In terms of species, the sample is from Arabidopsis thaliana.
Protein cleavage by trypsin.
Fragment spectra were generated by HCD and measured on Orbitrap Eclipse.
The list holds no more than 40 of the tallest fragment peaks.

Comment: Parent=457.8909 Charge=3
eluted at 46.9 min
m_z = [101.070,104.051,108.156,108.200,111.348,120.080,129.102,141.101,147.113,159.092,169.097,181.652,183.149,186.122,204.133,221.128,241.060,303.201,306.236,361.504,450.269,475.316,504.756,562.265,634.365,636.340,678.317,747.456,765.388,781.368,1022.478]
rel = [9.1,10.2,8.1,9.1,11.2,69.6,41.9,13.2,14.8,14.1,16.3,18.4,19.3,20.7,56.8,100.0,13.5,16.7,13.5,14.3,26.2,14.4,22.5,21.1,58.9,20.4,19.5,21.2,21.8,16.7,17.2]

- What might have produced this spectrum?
  1. TFDDKEWFVGK: 0.99

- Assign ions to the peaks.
  147.11 y1 +K, 204.13 y2 +G, 303.20 y3 +V, 450.27 y4 +F, 636.34 y5 +W, 765.39 y6 +E, 504.76 y8(2+) +DK, 562.27 y9(2+) +D, 129.10 y1-H2O, 186.12 y2-H2O, 221.13 a2, 120.08 immonium F, 159.09 immonium W

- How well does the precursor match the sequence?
  The m/z should be 457.8908 in theory, so the error is +0.1 ppm.

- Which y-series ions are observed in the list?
  y1, y2, y3, y4, y5, y6, y8 and y9.

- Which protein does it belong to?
  Polyadenylate-binding protein 8 (PAB8, Q9FXA2), residues 288 to 298; the same sequence is also encoded elsewhere (other genes: 3).